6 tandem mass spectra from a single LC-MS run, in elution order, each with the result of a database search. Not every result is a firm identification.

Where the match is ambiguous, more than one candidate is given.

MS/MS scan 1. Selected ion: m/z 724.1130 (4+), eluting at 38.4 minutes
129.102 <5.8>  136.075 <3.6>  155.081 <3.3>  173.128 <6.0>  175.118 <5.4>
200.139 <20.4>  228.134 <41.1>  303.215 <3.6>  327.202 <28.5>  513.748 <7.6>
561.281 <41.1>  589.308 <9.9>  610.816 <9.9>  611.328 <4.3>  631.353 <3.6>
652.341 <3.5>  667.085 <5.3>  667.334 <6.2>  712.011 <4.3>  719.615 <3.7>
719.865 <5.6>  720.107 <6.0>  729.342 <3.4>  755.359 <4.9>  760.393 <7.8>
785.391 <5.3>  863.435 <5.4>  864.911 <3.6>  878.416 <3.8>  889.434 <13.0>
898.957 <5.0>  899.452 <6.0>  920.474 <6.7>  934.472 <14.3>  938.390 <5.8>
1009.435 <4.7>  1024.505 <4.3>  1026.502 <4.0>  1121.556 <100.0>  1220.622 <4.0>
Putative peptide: LDNARQSAERNSNLVGAAHEELQQSR
Certainty: 90%
Error: +1.5 ppm
Source protein: Prelamin-A/C (LMNA, P02545)
Position in protein: 271-296
Identified fragments:
y1: 175.12
y8^2: 513.75
y5: 631.35
y24^4: 667.09
y24^4 13C: 667.33
b20^3: 712.01
prec-18^4: 719.62
prec-17^4: 719.87
y6: 760.39
b7: 785.39
b16^2: 863.44
y7: 889.43
b17^2: 898.96
b17^2 13C: 899.45
b18^2: 934.47
y8: 1026.50
Looks chimeric with: NLVPGESVYGEKR [z=2] - b2 228.13, y2 303.22, b3 327.20, y5 652.34, y9 1024.51, y10 1121.56, y11 1220.62

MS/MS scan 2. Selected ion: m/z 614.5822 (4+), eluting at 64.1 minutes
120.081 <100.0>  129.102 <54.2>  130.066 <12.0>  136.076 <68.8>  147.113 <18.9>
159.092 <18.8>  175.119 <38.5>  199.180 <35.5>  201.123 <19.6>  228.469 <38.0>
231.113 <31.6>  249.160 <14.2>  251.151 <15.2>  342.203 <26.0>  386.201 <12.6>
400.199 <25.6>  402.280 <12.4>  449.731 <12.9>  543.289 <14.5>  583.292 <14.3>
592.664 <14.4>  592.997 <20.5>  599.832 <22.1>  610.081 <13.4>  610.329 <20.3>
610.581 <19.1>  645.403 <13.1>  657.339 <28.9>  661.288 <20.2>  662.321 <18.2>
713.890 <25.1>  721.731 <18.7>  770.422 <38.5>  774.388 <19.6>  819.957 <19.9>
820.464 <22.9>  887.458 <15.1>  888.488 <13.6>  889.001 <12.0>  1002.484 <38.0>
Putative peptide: QFQYLHVLLDLSSHEKDKVR
Certainty: 99%
Error: -0.9 ppm
Source protein: Symplekin (SYMPK, Q92797)
Position in protein: 710-729
Identified fragments:
immonium F: 120.08
immonium Y: 136.08
y1: 175.12
int. LS: 201.12
int. LH: 251.15
int. LLD: 342.20
b6-18^2: 400.20
y3: 402.28
b7-18^2: 449.73
y9^2: 543.29
y15^3: 592.66
y15^3 13C: 593.00
y10^2: 599.83
prec-18^4: 610.08
prec-17^4: 610.33
prec-17^4 13C: 610.58
y5: 645.40
y11^2: 657.34
b5-18: 662.32
y12^2: 713.89
y13^2: 770.42
y14^2: 819.96
y14^2 13C: 820.46
y15^2: 888.49

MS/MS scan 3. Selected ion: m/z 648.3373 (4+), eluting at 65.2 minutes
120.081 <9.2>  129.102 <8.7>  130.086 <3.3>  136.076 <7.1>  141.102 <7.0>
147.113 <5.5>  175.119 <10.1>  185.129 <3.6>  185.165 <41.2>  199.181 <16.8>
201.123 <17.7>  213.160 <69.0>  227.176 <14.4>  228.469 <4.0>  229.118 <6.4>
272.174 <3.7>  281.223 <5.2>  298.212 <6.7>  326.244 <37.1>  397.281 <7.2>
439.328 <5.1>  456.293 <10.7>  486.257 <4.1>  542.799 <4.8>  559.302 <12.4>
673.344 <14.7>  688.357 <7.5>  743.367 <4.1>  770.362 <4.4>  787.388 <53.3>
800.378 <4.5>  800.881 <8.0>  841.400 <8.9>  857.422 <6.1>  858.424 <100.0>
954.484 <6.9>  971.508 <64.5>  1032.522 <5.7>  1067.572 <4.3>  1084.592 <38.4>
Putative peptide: LWDIPNSKEILTFKEHSDYVR
Certainty: 60%
Identified fragments:
immonium F: 120.08
immonium Y: 136.08
y1: 175.12
a2: 272.17
y17^3: 688.36
Looks chimeric with: LVILANNCPALR [z=2] - b2 213.16, b3 326.24, b4 439.33, y4 456.29, y5 559.30, y6 673.34, y7 787.39, y8 858.42, y9 971.51, y10 1084.59

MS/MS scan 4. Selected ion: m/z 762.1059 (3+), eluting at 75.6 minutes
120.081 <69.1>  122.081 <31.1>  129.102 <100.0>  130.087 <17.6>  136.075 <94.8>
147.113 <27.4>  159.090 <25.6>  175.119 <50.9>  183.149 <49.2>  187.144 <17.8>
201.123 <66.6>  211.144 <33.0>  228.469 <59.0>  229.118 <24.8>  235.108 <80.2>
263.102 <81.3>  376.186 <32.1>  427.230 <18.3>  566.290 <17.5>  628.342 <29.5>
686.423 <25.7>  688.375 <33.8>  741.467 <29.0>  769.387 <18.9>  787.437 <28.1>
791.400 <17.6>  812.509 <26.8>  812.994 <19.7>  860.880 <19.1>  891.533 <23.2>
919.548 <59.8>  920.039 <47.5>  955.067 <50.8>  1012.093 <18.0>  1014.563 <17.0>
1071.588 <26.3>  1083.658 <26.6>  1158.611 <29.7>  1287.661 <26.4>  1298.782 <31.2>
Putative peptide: DFLAGGVAAAISKTAVAPIERVK
Certainty: 90%
Error: +0.4 ppm
Source protein: ADP/ATP translocase 2 (SLC25A5, P05141)
Position in protein: 11-33
Identified fragments:
immonium F: 120.08
y1-18: 129.10
y1-17: 130.09
y1: 147.11
a2: 235.11
b2: 263.10
b3: 376.19
y6: 741.47
y7: 812.51
y16^2: 812.99
y19^2: 919.55
y20^2: 955.07
y10: 1083.66
y12: 1298.78

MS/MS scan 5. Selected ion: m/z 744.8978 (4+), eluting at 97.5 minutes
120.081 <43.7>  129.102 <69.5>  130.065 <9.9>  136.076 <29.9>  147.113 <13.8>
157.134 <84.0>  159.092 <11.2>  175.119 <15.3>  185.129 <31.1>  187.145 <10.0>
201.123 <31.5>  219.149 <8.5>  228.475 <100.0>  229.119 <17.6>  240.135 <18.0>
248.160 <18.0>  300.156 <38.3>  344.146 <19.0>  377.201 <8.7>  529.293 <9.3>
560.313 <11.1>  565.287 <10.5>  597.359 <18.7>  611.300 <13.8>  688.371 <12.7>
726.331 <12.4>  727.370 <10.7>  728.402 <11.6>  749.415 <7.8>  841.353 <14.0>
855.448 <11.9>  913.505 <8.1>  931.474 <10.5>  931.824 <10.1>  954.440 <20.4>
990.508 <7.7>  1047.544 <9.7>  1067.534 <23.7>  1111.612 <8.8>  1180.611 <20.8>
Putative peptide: ALDIDVEKLTQAELEKLLLDDSFETK
Certainty: 99%
Error: +1.0 ppm
Source protein: Phosphatidylinositol 4-phosphate 3-kinase C2 domain-containing subunit alpha (PIK3C2A, O00443)
Position in protein: 87-112
Identified fragments:
immonium F: 120.08
y1-18: 129.10
y1: 147.11
a2: 157.13
b2: 185.13
int. LD-28: 201.12
int. LD: 229.12
y2: 248.16
b3: 300.16
int. DID: 344.15
y3: 377.20
y5: 611.30
y6: 726.33
y7: 841.35
y22^3: 855.45
y24^3: 931.47
y8: 954.44
y17^2: 990.51
y9: 1067.53
y10: 1180.61

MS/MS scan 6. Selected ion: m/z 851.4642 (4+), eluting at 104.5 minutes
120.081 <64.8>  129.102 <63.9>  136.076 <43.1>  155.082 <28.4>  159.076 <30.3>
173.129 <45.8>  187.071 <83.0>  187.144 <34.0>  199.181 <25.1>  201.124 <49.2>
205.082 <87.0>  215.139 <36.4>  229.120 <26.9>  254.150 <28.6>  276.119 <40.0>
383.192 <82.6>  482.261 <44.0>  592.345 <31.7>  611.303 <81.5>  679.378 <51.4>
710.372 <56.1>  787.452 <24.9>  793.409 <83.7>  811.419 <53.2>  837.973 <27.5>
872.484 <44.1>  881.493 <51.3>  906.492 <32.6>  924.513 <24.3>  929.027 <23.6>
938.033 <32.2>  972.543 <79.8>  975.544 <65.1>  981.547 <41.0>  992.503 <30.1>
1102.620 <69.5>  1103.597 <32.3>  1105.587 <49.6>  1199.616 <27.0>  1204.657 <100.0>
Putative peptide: LIDLHSPSEIVKQITSISIEPGVEVEVTIADA
Certainty: 90%
Error: +2.8 ppm
Source protein: Small ribosomal subunit protein uS10 (RPS20, P60866)
Position in protein: 88-119
Identified fragments:
int. PG: 155.08
int. SI-28: 173.13
y2-18: 187.07
int. IT-28: 187.14
a2: 199.18
int. SI: 201.12
y2: 205.08
int. IT: 215.14
int. ID: 229.12
int. PGV: 254.15
y3: 276.12
int. EPGV: 383.19
int. PGVEV: 482.26
b5: 592.35
int. PGVEVE: 611.30
b6: 679.38
b14^2: 787.45
b15^2: 837.97
b16-18^2: 872.48
b16^2: 881.49
b17-18^2: 929.03
b17^2: 938.03
b18-18^2: 972.54
b18^2: 981.55
b9: 992.50
b20^2: 1102.62
b10: 1105.59
y12: 1199.62
b11: 1204.66

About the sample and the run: Sample from Homo sapiens. Pull-down of endogenously NeonGreen-tagged DNA polymerase theta (Polθ) from nuclear extracts of HEK-293T knock-in cells to identify its binding partners, compared with the same beads incubated in extracts of untagged parental HEK cells. The study addresses how Polθ repairs DNA double-strand breaks in mitosis and interacts with homologous recombination proteins; three independent experiments were analysed. Sample conditions: strain: HEK-293T; material: nuclear extract; extract: mNeonGreen-Trap immunoprecipitation. Proteins were subjected to digestion with trypsin. Precursors were fragmented using HCD; instrument: Orbitrap Exploris 480.